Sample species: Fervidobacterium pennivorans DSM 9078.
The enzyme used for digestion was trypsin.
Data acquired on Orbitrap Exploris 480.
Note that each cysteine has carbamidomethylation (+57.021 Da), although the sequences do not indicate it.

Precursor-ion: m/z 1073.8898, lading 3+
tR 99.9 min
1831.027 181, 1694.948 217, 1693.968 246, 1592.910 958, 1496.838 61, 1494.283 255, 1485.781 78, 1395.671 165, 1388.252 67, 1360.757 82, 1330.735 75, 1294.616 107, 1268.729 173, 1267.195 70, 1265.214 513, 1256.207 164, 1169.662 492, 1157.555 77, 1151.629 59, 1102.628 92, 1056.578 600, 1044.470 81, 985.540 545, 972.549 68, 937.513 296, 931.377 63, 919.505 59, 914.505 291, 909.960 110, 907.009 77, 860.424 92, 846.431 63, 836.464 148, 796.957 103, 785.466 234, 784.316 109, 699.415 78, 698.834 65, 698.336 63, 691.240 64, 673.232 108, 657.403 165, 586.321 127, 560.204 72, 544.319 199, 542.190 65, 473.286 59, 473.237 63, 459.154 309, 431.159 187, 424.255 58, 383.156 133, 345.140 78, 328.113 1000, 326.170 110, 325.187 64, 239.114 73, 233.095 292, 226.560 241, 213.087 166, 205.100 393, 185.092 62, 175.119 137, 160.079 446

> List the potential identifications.
MTPDDMPIDFIIHTPGGLVLAAEQIANALR
Confidence: very high, 99%
Alternatives: none found

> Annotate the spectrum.
y1 (175.12), y4 (473.29), y5 (544.32), y6 (657.40), y7 (785.47), y8 (914.51), y9 (985.54), y10 (1056.58), y11 (1169.66), y12 (1268.73), y16 (1592.91), y16(2+) (796.96), y17 (1693.97), y18 (1831.03), y19(2+) (972.55), y21(2+) (1102.63), y24(2+) (1265.21), y25(2+) (1330.74), y26(2+) (1388.25), y28(2+) (1494.28), b2 (233.10), b5 (560.20), b6 (691.24), y18-H2O(2+) (907.01), y22-NH3(2+) (1151.63), y24-H2O(2+) (1256.21), y28-NH3(2+) (1485.78), b5-H2O (542.19), b6-H2O (673.23), a2 (205.10), internal-PD-CO (185.09), internal-PD (213.09), internal-HT (239.11), internal-PGGL (325.19), internal-PID (326.17), internal-PDD (328.11), internal-PGGLV (424.26), internal-PDDM (459.15), internal-PIDF (473.24), internal-PIDFI (586.32)

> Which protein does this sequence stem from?
ClpP class periplasmic serine protease (Ferpe_1168, H9UCM2), residues 84 to 113.